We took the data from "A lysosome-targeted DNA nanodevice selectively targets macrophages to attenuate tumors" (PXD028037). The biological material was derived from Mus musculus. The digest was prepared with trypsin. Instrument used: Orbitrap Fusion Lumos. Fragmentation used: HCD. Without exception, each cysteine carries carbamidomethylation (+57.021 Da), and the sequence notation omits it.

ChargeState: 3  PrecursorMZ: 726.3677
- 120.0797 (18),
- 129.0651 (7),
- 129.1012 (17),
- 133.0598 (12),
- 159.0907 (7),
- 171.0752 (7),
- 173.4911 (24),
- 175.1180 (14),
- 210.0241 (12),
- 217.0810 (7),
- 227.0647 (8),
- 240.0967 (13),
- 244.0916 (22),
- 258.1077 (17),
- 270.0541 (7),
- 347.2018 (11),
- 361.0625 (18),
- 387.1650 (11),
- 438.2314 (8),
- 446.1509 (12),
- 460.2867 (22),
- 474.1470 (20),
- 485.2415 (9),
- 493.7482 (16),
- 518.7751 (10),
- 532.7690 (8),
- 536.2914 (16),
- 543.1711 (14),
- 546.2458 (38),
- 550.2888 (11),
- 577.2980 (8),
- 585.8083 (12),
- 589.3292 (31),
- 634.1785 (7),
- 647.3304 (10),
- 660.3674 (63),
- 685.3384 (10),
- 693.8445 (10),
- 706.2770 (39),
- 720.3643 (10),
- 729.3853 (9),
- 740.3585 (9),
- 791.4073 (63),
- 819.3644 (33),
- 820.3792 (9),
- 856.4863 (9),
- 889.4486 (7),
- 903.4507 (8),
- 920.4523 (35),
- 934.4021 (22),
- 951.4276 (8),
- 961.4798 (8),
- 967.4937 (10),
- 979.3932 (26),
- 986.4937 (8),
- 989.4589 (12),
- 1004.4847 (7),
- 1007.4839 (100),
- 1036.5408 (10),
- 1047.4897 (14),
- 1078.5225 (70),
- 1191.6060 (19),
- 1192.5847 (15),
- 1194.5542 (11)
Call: DQKKTQEQLASEMAELTAR
Match probability: 99%
Modified residues: none
Elemental formula: C89H153N27O34S
Monoisotopic mass: 2176.0794 Da
Intensity explained: 55%
Backbone bonds with an ion: 13 of 18
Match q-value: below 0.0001
From protein: Moesin (Msn, P26041)
Position in protein: 409-427
Protein's organism: Mus musculus
Assignments:
- y1, 175.1180
- internal-SE, 217.0810
- b2-NH3, 227.0647
- internal-QE-H2O, 240.0967
- b2, 244.0916
- internal-QE, 258.1077
- y3, 347.2018
- y4, 460.2867
- b8-NH3^2+, 485.2415
- b8^2+, 493.7482
- b9^2+, 550.2888
- b10-NH3^2+, 577.2980
- b10^2+, 585.8083
- y5, 589.3292
- y6, 660.3674
- b12-NH3^2+, 685.3384
- b12^2+, 693.8445
- parent-H2O^3+, 720.3643
- b6, 729.3853
- y7, 791.4073
- y16^2+, 903.4507
- y8, 920.4523
- y17^2+, 967.4937
- b8, 986.4937
- y9-H2O, 989.4589
- y9, 1007.4839
- y10, 1078.5225
- y11, 1191.6060